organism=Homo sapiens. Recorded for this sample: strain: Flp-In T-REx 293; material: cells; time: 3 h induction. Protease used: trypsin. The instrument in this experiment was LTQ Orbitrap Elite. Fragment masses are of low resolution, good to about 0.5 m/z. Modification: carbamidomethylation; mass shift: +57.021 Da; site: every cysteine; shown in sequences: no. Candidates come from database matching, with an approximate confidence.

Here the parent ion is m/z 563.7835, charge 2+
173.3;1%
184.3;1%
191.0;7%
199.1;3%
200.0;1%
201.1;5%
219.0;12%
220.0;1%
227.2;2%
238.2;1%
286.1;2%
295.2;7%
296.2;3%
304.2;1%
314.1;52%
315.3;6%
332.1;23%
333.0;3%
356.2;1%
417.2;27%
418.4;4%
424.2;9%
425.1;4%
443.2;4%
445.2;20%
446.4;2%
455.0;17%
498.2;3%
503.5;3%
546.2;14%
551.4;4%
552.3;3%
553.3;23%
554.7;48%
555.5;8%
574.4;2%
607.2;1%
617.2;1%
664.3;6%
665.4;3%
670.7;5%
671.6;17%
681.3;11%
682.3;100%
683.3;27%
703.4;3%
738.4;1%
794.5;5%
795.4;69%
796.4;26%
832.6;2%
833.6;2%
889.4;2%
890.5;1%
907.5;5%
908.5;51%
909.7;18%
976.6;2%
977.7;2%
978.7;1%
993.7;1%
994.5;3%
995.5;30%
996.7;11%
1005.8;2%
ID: MSLIEEEGSK(+4.03)
Probability correct: 0.99
Formula: C46H75[2H]4N11O19S
Precursor mass error: -0.1 ppm
Intensity explained: 80%
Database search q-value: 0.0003
Protein match: Glycogen phosphorylase, liver form (PYGL, P06737)
Position in protein: 429-438
Protein's organism: Homo sapiens
Stretches of unproven order: S9-K10
Interpreted peaks:
682.3: y6
795.4: y7
314.1: b3-H2O
908.5: y8
554.7: prec-H2O 2+
995.5: y9
683.3: y6 isotope
417.2: a4
796.4: y7 isotope
332.1: b3
553.3: y5
445.2: b4
455.0: y8 2+
219.0: b2
996.7: y9 isotope
424.2: y4
191.0: a2
295.2: y3
664.3: y6-H2O
201.1: b2-H2O
425.1: y4 isotope
665.4: y6-H2O isotope
703.4: b6
498.2: y9 2+
574.4: b5
446.4: b4 isotope
889.4: b8
238.2: y2